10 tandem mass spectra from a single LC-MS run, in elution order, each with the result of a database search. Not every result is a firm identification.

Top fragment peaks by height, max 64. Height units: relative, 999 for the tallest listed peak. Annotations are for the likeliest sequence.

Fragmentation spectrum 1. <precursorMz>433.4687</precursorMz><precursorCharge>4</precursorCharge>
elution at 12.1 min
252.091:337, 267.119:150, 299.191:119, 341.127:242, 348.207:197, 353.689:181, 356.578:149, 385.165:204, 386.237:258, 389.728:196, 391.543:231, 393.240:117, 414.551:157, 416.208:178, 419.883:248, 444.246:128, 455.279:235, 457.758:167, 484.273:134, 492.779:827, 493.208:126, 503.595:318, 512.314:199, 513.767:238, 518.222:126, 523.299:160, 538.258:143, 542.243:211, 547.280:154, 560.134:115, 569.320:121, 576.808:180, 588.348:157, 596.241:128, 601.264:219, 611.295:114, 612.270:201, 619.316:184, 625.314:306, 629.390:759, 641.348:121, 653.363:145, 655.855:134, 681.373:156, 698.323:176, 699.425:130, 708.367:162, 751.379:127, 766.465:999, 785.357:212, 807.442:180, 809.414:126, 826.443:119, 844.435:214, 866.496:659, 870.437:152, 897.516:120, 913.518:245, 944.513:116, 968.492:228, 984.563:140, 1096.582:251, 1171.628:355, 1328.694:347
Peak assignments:
629.39  y6
766.47  y7
913.52  y8
984.56  y9
492.78  y9 2+
419.88  y12 3+
1328.69  y13
708.37  y14 2+
512.31  y5-H2O
484.27  y9-NH3 2+
1096.58  y10-NH3
576.81  y11-H2O 2+
655.86  y13-H2O 2+
385.17  b4-H2O
386.24  int(VGKT)
Best match: SVESASGEAFHVGKTPK
ID confidence: 0.50

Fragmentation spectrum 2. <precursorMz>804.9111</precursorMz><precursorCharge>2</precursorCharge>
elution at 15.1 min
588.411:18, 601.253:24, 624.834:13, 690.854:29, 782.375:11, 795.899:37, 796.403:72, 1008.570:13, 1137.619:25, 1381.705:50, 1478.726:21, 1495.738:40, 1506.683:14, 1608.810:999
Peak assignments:
588.41  y5
1008.57  y8
1137.62  y9
690.85  y11 2+
1495.74  y12
601.25  b5
624.83  y10-H2O 2+
1478.73  y12-NH3
795.90  parent-H2O 2+
796.40  parent-NH3 2+
1608.81  parent
Best match: IDNEEQEYIKTVK
ID confidence: 0.90
PTMs: none
Calculated mass: 1607.8043 Da
Error: +2.1 ppm
Peptide ends: one end was not made by the enzyme
Order taken from the database: N3-E4, Q6-Y8, I9-K13

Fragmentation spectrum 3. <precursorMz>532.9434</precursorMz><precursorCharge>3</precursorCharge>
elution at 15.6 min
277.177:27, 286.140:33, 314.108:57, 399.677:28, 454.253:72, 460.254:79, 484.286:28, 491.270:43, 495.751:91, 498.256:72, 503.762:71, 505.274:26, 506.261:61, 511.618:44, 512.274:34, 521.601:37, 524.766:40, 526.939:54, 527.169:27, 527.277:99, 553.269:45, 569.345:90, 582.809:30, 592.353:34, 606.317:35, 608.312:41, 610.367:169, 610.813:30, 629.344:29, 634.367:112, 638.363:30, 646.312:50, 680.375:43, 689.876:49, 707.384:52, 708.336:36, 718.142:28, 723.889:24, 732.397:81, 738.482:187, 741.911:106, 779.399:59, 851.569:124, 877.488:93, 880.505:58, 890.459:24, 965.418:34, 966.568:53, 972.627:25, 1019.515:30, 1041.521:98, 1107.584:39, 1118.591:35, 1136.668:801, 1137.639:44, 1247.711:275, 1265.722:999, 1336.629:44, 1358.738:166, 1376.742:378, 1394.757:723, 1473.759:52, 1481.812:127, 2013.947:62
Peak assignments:
277.18  y5 2+
610.37  y6
966.57  y9
1136.67  y11
1265.72  y12
1394.76  y13
1481.81  y14
1247.71  y12-H2O
1376.74  y13-H2O
732.40  y14-H2O 2+
526.94  parent-H2O 3+
527.28  parent-NH3 3+
286.14  int(GLD)
Best match: DSEEGLDLKGGHVIK
ID confidence: 0.95
PTMs: none
Calculated mass: 1595.8155 Da
Error: -4.5 ppm
Peptide ends: one end was not made by the enzyme
Order taken from the database: G5-L6, D7-K9, G11-K15

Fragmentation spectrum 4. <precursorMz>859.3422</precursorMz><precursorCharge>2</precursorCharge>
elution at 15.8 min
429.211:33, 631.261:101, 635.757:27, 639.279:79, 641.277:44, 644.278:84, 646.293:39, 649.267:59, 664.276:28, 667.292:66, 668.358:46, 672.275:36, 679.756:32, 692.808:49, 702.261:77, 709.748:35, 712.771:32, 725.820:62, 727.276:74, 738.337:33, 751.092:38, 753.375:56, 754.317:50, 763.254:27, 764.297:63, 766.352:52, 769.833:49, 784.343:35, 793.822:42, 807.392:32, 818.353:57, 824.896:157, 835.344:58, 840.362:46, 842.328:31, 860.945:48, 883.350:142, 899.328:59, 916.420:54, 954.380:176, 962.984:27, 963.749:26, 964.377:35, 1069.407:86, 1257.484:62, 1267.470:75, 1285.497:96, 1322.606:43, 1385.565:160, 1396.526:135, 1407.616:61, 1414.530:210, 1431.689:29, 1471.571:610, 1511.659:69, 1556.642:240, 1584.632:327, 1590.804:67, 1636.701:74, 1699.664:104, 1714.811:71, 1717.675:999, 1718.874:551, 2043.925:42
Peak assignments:
649.27  y6
764.30  y7
835.34  y8
964.38  y9
639.28  b5
754.32  b6
883.35  b7
954.38  b8
1069.41  b9
1285.50  b11
1414.53  b12
1471.57  b13
1584.63  b14
631.26  y6-H2O
1267.47  b11-H2O
1396.53  b12-H2O
727.28  b13-H2O 2+
1556.64  a14
1717.68  parent
Best match: SYKMEDEADSEEGLD
ID confidence: 0.99
PTMs: none
Calculated mass: 1716.6672 Da
Error: +1.5 ppm
Peptide ends: one end was not made by the enzyme
Order taken from the database: S1-E5, S10-E11

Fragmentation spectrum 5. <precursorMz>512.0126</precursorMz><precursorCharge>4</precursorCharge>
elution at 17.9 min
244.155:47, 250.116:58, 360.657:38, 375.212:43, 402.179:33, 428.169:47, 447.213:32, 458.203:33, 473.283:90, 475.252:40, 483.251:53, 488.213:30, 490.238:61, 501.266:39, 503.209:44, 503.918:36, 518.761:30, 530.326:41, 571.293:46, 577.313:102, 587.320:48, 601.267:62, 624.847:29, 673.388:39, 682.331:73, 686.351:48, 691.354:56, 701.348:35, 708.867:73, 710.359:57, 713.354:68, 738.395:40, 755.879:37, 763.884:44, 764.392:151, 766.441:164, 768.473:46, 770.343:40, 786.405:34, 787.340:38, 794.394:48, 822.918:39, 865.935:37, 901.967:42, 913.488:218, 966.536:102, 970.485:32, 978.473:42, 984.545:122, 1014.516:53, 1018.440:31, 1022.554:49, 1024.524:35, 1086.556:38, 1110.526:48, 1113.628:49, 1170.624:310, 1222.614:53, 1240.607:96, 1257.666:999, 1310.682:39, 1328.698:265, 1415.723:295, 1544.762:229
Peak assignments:
530.33  y5
1170.62  y11
1257.67  y12
1328.70  y13
1415.72  y14
1544.76  y15
865.94  y17 2+
501.27  b6
375.21  y7-NH3 2+
966.54  y9-H2O
1310.68  y13-H2O
763.88  y15-H2O 2+
970.49  y20-H2O 2+
483.25  b6-H2O
Best match: SGVASVESASGEAFHVGKTPK
ID confidence: 0.90
PTMs: none
Calculated mass: 2044.0225 Da
Error: -0.6 ppm
Peptide ends: one end was not made by the enzyme
Order taken from the database: S1-A4, S5-V6, G11-V16, G17-K21

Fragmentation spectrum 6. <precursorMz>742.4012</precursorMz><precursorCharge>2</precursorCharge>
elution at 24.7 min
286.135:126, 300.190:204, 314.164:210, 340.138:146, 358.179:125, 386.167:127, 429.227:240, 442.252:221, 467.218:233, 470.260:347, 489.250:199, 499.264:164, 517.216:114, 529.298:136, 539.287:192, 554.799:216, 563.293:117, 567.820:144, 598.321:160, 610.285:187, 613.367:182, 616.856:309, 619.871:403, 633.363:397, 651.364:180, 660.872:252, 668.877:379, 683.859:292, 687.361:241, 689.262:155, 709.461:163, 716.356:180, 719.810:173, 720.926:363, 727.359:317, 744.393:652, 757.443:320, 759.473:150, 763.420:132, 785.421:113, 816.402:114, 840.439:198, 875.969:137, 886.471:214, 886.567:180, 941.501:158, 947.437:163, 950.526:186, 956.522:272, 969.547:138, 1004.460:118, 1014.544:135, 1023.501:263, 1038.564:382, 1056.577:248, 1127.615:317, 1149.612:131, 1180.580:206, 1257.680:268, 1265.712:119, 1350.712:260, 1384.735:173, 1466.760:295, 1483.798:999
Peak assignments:
429.23  y4
757.44  y7
886.47  y8
1014.54  y9
1127.62  y10
1384.74  y12
470.26  b4
598.32  b5
727.36  b6
1265.71  b11
633.36  b11 2+
668.88  b12 2+
499.26  y9-NH3 2+
683.86  y12-H2O 2+
950.53  b8-H2O
1038.56  b9-NH3
567.82  b10-H2O 2+
1483.80  parent
Best match: VQELQEKLSPLAE
ID confidence: 0.99
PTMs: none
Calculated mass: 1482.7930 Da
Error: -3.5 ppm
Peptide ends: one end was not made by the enzyme
Order taken from the database: Q2-E3, K7-S9, P10-L11

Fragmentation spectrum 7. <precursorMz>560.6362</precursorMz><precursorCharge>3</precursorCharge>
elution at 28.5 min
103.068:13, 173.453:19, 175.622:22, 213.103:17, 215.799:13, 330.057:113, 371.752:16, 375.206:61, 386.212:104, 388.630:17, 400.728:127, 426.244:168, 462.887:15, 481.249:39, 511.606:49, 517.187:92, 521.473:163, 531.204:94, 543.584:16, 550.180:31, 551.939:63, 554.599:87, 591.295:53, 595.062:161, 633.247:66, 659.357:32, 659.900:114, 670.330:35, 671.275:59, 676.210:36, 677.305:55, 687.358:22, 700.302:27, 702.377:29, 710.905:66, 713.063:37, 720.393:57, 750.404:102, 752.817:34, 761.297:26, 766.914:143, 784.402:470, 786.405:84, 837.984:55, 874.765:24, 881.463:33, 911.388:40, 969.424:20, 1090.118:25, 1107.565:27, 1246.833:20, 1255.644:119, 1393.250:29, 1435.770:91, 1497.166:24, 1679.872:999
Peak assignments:
426.24  y4
687.36  y6
784.40  y7
881.46  y8
1435.77  y13
766.91  y14 2+
511.61  y14 3+
702.38  b6
1107.57  b10
670.33  y6-NH3
481.25  y9-NH3 2+
1679.87  parent
Best match: FPGPRFPPPNFPGPR
ID confidence: 0.99
PTMs: none
Calculated mass: 1678.8732 Da
Error: +8.1 ppm
Peptide ends: one end was not made by the enzyme
Order taken from the database: G3-F6, P12-R15

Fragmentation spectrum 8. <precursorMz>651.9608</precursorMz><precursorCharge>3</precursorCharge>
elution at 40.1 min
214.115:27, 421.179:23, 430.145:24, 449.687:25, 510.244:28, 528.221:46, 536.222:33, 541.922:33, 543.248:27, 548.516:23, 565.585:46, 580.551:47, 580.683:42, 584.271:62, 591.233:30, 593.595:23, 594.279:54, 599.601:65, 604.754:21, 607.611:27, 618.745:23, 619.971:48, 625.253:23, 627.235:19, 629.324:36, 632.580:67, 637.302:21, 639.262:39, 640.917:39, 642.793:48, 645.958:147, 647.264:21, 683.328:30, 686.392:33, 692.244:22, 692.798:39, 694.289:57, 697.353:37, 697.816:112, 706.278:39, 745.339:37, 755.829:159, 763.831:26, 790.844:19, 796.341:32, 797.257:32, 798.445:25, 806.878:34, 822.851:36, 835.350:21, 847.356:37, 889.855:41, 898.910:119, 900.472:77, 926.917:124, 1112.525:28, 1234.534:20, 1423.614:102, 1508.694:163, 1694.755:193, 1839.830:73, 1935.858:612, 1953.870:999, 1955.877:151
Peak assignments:
900.47  y9
1112.53  y11
1508.69  y15
1694.76  y16
926.92  y18 2+
604.75  b12 2+
1423.61  b15
639.26  b13-H2O 2+
645.96  parent-H2O 3+
1953.87  parent
Best match: TGTWDSGHPDPGSAGTWKP
ID confidence: 0.55

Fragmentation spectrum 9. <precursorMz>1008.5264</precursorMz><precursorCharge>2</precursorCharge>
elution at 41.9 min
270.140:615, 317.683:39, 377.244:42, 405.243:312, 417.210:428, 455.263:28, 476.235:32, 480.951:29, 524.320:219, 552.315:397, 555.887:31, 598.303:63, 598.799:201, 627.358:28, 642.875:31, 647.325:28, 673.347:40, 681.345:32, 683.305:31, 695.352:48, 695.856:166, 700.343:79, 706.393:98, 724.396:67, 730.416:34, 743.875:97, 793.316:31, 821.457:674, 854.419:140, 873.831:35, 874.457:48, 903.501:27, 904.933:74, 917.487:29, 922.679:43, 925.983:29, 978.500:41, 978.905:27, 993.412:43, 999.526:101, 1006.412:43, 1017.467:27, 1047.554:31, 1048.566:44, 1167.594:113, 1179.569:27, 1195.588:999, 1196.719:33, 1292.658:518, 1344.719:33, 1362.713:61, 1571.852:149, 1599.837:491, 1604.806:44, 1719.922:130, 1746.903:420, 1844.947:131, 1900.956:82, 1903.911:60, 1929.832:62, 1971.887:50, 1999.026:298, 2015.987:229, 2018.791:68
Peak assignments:
270.14  y3
417.21  y4
627.36  y6
724.40  y7
821.46  y8
700.34  b6
854.42  b8
1195.59  b11
1292.66  b12
1599.84  b15
1746.90  b16
1900.96  b18
1167.59  a11
999.53  parent-H2O 2+
455.26  int(PPIF)
552.32  int(PPPIF)
Best match: FPPPNFPGPPFPPPIFPGP
ID confidence: 0.90
PTMs: none
Calculated mass: 2015.0345 Da
Error: +1.8 ppm
Peptide ends: one end was not made by the enzyme
Order taken from the database: F1-F6, P7-G8, P9-F11, P14-I15, P17-G18

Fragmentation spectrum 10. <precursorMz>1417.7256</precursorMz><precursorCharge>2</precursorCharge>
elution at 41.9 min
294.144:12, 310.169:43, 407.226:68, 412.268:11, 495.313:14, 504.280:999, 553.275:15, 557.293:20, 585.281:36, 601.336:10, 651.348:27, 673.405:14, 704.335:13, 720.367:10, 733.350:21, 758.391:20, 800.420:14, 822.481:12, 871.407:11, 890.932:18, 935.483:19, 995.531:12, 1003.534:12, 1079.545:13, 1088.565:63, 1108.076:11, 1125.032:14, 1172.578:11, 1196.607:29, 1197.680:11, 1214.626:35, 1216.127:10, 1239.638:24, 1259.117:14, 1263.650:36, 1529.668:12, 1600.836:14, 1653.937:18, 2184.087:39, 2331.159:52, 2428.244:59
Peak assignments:
407.23  y4
504.28  y5
651.35  y6
1088.57  y10
553.28  b5
2184.09  b20
2331.16  b21
2428.24  b22
585.28  int(PGPWF)
Best match: FPPPNFPGPPFPPPIFPGPWFPPPPP
ID confidence: 0.60

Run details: organism=Sus scrofa domesticus. The sample was digested using trypsin. MS/MS acquired on timsTOF HT.